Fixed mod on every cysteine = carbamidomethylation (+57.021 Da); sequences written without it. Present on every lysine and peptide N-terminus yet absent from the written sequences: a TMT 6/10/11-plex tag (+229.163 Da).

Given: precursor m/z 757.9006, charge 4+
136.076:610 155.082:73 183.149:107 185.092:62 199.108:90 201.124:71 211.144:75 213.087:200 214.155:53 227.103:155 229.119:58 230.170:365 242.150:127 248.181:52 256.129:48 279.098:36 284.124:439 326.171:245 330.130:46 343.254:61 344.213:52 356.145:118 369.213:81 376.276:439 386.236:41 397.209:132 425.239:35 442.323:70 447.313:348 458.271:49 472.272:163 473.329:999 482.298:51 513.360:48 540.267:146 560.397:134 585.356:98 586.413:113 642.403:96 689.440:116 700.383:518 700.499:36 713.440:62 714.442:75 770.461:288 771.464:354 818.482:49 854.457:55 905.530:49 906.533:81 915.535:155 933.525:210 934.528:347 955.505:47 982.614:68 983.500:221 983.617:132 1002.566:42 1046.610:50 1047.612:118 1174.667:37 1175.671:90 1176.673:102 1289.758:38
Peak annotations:
376.28,y1 +K
447.31,y2 +A
560.40,y3 +L
689.44,y4 +E
818.48,y5 +E
915.54,y6 +P
458.27,y6²⁺
1002.57,y7 +S
344.21,b1 +N
472.27,b2 +Q
585.36,b3 +I
700.38,b4 +D
854.46,b6 +PG
983.50,b7 +E
955.51,a7
284.12,int(PGE)
326.17,int(IDP)
330.13,int(DVD)
356.15,int(PEE)
397.21,int(GEPL)
425.24,int(PLDV)
540.27,int(PLDVD)
136.08,immonium Y
230.17,whole tag
Putative peptide: NQIDPGEPLDVDIYDLSPEELAK [99%]
Molecular formula: C129[13C]8H216N28[15N]2O46; Calculated mass: 3027.5694 Da; Precursor mass error: +1.3 ppm; Cleavages seen: 13 of 22; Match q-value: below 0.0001; Protein's organism: Synechococcus elongatus; Observed mass: 3027.573 Da; Stretches of unproven order: P5-G6, P8-L16
Probably co-isolated: LVAEAGYIQLPDALLPK/3 at m/z 757.12, with b2 442.32, y2 473.33, b3 513.36, y3 586.41, b4 642.40, b5 713.44, b6 770.46, b7 933.53, y7 982.61, b8 1046.61, b9 1174.67

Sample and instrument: The analysed material came from Synechococcus elongatus PCC 7942 = FACHB-805. Proteomic analysis of a Synechococcus elongatus PCC 7942 strain engineered for inducible sucrose secretion, to see how sucrose export changes the proteome. Samples were TMT-labelled and pooled, so the single run holds several conditions mixed together. Recorded for this sample: strain: PCC 7942. Digestion enzyme: trypsin. Note that the instrument was Q Exactive HF.